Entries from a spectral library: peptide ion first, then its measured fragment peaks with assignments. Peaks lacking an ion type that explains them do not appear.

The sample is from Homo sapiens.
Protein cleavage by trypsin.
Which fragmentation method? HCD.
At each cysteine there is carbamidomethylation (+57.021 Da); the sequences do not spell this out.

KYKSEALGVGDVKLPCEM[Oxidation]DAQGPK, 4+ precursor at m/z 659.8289
129.102|1000 <y1-H2O>, 136.075|78 <imm Y>, 157.097|62 <internal GV>, 228.172|87 <internal VK>, 242.151|54 <internal ALG>,
244.165|61 <y2>, 272.123|68 <internal VGD>, 292.166|61 <b2>, 301.188|82 <y3>, 354.185|59 <b6 2+>,
400.219|151 <internal GDVK>, 439.238|57 <b8 2+>, 488.778|62 <b9 2+>, 500.285|90 <y5>, 574.743|181 <y10 2+>,
615.310|81 <y6>, 631.292|59 <y11 2+>, 636.340|66 <b5>, 695.319|71 <y12 2+>, 707.370|199 <b6>,
744.864|112 <y13 2+>, 798.888|81 <y15-CH4SO 2+>, 820.455|112 <b7>, 830.884|340 <y15 2+>, 877.480|360 <b8>,
880.405|62 <y16 2+>, 908.930|305 <y17 2+>, 1051.409|65 <y9>, 1084.474|334 <y10-CH4SO>, 1131.463|58 <y10-NH3>,
1148.469|890 <y10>, 1197.549|77 <y11-CH4SO>, 1261.560|243 <y11>
Certainty: 99%

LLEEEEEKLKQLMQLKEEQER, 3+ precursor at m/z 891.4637
175.119|237 <y1>, 199.180|1000 <a2>, 227.175|681 <b2>, 241.081|132 <internal EE-H2O>, 243.132|104 <internal LE>,
259.090|149 <internal EE>, 356.217|215 <b3>, 432.220|110 <y3>, 485.261|101 <b4>, 561.261|139 <y4>,
595.794|97 <y9 2+>, 652.337|90 <y10 2+>, 690.303|447 <y5>, 716.362|112 <y11 2+>, 773.058|86 <y18 3+>,
773.393|162 <y18 3+ 13C>, 780.409|126 <y12 2+>, 816.074|311 <y19 3+>, 816.408|549 <y19 3+ 13C>, 818.397|554 <y6>,
836.947|131 <y13 2+>, 853.769|278 <y20 3+>, 871.460|89 <b14 2+>, 885.463|146 <p-H2O 3+>, 885.792|303 <p-NH3 3+>,
901.003|184 <y14 2+>, 901.499|260 <y14 2+ 13C>, 931.480|345 <y7>, 965.521|144 <y15 2+>, 966.026|219 <y15 2+ 13C>,
1000.484|95 <b8>, 1030.043|202 <y16 2+>, 1042.519|82 <y8-NH3>, 1059.541|293 <y8>, 1094.563|218 <y17 2+>,
1095.066|324 <y17 2+ 13C>, 1113.571|112 <b9>, 1159.090|307 <y18 2+>, 1190.578|238 <y9>, 1214.590|95 <y19-H2O 2+>,
1215.097|182 <y19-NH3 2+>, 1223.614|612 <y19 2+>, 1241.669|106 <b10>, 1303.657|121 <y10>, 1431.705|112 <y11>
Certainty: 99%